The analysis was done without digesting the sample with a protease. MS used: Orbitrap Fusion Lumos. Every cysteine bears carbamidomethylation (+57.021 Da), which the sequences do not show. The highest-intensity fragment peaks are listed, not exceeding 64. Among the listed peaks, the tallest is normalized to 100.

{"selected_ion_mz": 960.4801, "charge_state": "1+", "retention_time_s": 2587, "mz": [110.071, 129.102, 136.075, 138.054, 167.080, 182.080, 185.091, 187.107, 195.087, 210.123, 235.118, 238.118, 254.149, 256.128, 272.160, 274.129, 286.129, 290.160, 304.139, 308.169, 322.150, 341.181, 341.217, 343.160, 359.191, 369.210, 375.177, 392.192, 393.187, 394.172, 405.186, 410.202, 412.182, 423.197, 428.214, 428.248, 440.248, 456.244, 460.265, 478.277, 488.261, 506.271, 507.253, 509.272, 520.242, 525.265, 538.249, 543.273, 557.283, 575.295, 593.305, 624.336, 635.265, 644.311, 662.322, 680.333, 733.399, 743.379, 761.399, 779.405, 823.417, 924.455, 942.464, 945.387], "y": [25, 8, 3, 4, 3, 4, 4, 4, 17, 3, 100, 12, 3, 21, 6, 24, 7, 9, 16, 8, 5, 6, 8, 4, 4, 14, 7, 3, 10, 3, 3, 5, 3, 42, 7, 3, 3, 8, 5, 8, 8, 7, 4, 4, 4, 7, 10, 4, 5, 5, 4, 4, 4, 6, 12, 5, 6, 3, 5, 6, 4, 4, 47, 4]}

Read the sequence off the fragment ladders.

The 1+ precursor at m/z 960.4801 corresponds to a neutral mass of 959.473 Da.

Here is the b series, read from the N-terminus and starting from a proton (1.007):
b2 235.118: +234.111 = possibly A + Y, or F + S, or H + P
b3 322.150: +87.032 = S
b4 393.187: +71.037 = A
b5 506.271: +113.084 = L/I
b6 593.305: +87.034 = S
b7 680.333: +87.028 = S
b8 779.405: +99.072 = V
Remainder from the last b ion to MH+ minus water: 163.06 = Y

Together the steps give [234.111]SALSSVY, with each open stretch written as its mass. L = Leu or Ile.

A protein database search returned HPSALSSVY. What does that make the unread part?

234.111 Da is HP, whose residues add up to 234.112.
Whole peptide: calculated 959.471 Da, measured 959.473.

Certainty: high, 99%
Identified fragments: 182.080 y1 | 823.417 y8 | 235.118 b2 | 322.150 b3 | 393.187 b4 | 506.271 b5 | 593.305 b6 | 680.333 b7 | 779.405 b8 | 375.177 b4-H2O | 488.261 b5-H2O | 575.295 b6-H2O | 662.322 b7-H2O | 761.399 b8-H2O | 478.277 a5 | 942.464 precursor-H2O | 167.080 PS-H2O internal | 185.091 PS internal | 187.107 SV internal | 238.118 PSA-H2O internal | 254.149 SAL-H2O internal | 256.128 PSA internal | 272.160 SAL internal | 359.191 SALS internal | 369.210 PSAL internal | 456.244 PSALS internal | 543.273 PSALSS internal | 110.071 H immonium | 136.075 Y immonium